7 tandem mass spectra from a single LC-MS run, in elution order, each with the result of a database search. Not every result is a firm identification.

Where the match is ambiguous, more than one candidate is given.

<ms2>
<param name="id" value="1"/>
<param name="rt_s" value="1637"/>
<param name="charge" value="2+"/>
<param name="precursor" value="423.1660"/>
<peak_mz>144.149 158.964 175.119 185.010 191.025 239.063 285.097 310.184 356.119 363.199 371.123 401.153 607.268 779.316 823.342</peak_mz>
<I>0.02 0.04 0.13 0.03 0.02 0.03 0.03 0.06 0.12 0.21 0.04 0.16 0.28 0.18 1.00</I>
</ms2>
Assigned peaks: none
First choice: unknown

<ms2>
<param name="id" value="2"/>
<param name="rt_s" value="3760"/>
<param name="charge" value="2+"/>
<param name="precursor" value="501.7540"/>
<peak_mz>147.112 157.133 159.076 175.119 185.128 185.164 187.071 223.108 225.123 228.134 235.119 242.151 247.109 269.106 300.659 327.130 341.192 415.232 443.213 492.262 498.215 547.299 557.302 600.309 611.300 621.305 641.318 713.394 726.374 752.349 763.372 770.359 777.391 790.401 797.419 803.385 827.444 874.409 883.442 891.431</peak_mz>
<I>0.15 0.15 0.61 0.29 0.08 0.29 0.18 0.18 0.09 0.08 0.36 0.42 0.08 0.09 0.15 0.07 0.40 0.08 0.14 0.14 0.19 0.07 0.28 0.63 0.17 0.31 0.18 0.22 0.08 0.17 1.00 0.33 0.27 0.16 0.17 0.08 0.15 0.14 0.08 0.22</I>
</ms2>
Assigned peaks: none
First choice: none found

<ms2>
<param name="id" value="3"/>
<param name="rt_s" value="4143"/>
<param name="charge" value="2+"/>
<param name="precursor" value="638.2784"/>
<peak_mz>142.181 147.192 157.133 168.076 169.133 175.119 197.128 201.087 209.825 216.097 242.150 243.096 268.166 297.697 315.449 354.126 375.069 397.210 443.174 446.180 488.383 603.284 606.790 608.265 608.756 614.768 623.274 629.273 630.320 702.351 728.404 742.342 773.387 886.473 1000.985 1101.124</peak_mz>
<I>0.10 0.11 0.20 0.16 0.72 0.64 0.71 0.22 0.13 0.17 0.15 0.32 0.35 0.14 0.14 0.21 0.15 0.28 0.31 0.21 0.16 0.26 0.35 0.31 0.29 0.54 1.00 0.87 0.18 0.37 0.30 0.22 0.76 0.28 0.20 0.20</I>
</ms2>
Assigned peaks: none
First choice: unidentified

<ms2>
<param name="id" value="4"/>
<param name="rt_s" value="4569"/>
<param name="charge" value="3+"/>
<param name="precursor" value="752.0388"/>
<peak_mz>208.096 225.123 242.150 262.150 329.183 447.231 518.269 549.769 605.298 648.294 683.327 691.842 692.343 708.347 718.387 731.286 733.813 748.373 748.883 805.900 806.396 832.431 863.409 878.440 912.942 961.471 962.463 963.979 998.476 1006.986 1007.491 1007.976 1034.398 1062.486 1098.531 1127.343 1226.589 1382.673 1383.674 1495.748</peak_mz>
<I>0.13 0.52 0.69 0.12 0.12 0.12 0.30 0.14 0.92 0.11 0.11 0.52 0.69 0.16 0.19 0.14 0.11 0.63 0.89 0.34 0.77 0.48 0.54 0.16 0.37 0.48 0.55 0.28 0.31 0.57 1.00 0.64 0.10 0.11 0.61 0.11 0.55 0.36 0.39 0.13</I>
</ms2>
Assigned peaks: none
First choice: no reliable match

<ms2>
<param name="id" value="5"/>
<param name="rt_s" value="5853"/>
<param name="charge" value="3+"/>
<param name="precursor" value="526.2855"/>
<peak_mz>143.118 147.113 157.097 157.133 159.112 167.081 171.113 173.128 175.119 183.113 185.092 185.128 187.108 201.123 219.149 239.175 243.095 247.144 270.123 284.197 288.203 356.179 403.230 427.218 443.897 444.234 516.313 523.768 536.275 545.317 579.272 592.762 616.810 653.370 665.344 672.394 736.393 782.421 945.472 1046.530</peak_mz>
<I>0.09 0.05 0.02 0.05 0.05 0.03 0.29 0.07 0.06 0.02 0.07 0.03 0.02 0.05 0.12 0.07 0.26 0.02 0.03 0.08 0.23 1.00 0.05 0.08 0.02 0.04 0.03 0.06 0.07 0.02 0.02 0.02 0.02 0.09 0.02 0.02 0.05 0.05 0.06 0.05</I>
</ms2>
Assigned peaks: none
First choice: not identified

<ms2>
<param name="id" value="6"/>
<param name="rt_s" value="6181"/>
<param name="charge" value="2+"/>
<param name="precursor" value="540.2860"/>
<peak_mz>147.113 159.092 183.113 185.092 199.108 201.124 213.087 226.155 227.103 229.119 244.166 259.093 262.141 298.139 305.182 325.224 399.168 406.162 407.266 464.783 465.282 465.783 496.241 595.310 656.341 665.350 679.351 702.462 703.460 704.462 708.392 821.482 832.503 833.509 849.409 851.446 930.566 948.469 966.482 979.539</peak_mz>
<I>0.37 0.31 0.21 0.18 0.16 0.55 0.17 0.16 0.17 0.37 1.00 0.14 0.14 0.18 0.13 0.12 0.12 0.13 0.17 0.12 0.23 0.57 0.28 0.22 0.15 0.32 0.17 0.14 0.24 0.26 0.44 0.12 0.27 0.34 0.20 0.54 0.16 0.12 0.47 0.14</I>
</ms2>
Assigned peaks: none
First choice: not identified

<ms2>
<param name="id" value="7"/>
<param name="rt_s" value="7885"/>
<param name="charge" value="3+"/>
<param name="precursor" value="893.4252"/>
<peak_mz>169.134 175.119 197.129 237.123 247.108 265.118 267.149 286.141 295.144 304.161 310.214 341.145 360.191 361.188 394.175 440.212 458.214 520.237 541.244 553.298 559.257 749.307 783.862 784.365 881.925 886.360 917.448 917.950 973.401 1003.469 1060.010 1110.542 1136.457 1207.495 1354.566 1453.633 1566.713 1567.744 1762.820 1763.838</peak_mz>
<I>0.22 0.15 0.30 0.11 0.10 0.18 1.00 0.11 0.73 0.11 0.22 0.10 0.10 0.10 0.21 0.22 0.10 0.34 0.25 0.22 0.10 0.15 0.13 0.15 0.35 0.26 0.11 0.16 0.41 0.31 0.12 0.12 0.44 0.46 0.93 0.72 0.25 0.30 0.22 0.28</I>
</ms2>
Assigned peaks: none
First choice: unassigned

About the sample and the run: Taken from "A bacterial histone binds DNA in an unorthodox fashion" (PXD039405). Conditions of this sample: organism: Bdellovibrio bacteriovorus; material: cells; extract: whole cell extract; method: Q Exactive, HCD, 120 min gradient. Digestion protease: trypsin. Fragmentation method: HCD.